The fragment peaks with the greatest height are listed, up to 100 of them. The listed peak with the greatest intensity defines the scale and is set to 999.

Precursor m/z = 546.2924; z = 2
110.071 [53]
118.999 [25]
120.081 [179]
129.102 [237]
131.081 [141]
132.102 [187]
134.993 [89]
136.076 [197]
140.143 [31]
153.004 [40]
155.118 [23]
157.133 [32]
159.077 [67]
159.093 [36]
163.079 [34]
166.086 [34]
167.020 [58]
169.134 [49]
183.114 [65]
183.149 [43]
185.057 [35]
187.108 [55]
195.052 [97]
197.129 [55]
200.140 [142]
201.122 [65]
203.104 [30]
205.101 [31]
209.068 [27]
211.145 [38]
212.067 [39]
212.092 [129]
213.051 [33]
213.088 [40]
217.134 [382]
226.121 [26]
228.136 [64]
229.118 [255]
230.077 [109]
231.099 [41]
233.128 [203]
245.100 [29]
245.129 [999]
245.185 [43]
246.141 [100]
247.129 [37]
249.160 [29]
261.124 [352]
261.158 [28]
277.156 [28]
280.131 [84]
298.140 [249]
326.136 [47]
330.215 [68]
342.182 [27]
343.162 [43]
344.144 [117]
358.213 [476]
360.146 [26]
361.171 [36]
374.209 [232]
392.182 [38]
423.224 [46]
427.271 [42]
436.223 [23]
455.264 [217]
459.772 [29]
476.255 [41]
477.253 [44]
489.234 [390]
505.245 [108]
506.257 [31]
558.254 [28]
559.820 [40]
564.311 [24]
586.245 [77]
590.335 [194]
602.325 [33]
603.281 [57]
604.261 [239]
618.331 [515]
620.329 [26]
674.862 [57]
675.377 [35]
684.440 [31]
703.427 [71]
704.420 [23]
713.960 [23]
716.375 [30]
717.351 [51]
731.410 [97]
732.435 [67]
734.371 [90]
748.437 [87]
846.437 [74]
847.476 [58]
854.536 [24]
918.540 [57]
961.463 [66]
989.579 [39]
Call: PFIPYLDNL
Estimated probability: 99%
PTMs: none; Chemical formula: C54H78N10O14; Calculated monoisotopic mass: 1090.5699 Da; Intensity explained: 61%; Backbone bonds with an ion: 7 of 8; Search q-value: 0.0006; Stretches of unproven order: P1-F2
Fragment annotation:
- y1, 132.102
- y2, 246.141
- y3, 361.171
- y6, 734.371
- b2, 245.129
- b3, 358.213
- b4, 455.264
- b5, 618.331
- b6, 731.410
- b7, 846.437
- y2-18, 228.136
- y2-17, 229.118
- y3-18, 343.162
- y3-17, 344.144
- y6-17, 717.351
- a2, 217.134
- a3, 330.215
- a4, 427.271
- a5, 590.335
- int IP-28, 183.149
- int IP, 211.145
- int DN, 230.077
- int PY-28, 233.128
- int YL-28, 249.160
- int PY, 261.124
- int FI, 261.158
- int YL, 277.156
- int IPY, 374.209
- int YLD, 392.182
- int PYLD, 489.234
- int PYLDN, 603.281
- immonium F, 120.081
- immonium Y, 136.076

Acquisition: The study covers Escherichia coli and Homo sapiens. Sample conditions: strain: A549; material: cells. Protease: none. Measured on Orbitrap Exploris 480 (HCD).